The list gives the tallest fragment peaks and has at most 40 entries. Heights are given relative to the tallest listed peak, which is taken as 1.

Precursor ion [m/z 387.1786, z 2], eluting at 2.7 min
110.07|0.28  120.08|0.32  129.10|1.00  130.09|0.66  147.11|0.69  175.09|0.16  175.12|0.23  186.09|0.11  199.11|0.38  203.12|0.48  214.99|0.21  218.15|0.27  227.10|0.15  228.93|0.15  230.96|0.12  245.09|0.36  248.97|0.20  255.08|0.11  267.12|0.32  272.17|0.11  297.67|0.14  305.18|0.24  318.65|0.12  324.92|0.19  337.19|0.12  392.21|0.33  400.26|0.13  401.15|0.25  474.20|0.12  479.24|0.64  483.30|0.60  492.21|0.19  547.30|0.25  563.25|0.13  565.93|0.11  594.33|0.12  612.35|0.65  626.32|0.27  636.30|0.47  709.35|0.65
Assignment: M[Oxidation]FSSSAK (prob. 0.99)
Modifications: oxidation on M1; Molecular formula: C32H52N8O12S; Precursor error: +0.1 ppm; Share of listed intensity explained: 42%; Cleavages seen: 6 of 6; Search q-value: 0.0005; Order not shown by the fragments: none
Interpreted peaks: y1-H2O 129.10; y1 147.11; y1-NH3 130.09; y5 479.24; y4 392.21; F immonium 120.08; a2 267.12; y6 626.32; y2 218.15; y3 305.18; b5-CH4SO 492.21; b6-CH4SO 563.25

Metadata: Proteins were proteolysed with trypsin. Instrument of acquisition: Orbitrap Fusion Lumos.